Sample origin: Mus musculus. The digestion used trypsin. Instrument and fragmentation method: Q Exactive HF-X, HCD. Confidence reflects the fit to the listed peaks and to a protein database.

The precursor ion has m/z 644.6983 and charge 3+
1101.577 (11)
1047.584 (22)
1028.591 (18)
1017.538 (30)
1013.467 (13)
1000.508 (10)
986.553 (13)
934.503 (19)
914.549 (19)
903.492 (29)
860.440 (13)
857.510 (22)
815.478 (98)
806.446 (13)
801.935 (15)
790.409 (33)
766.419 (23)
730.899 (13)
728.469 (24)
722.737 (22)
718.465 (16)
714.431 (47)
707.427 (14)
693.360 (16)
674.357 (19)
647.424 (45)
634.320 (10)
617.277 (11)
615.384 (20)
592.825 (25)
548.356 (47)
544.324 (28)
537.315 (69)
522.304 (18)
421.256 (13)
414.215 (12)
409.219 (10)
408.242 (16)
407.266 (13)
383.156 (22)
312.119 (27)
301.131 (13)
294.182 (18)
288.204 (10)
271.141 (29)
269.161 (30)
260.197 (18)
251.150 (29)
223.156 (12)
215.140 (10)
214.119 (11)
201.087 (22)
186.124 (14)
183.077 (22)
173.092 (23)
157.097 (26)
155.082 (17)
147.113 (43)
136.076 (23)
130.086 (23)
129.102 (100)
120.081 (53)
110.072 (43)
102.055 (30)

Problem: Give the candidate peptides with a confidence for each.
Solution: {"HILLAVANDQELNQLLK": 0.90}

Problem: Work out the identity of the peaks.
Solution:
mz,ion
129.102,y1-H2O
815.478,b8-NH3
548.356,b5
647.424,b6
110.072,imm(H)
147.113,y1
102.055,imm(E)
251.150,b2
728.469,y6
130.086,y1-NH3
857.510,y7
615.384,y5
260.197,y2
718.465,b7
408.242,b8-NH3²⁺
223.156,a2
Likely interfering peptide: GVNLKDYLNVTAVHLFK, charge 3, m/z 644.36; its peaks: b2 157.097, b3 271.141, y2 294.182, y3 407.266, y4 544.324, y6 714.431, b7 790.409, b8 903.492, y8 914.549, b9 1017.538, y9 1028.591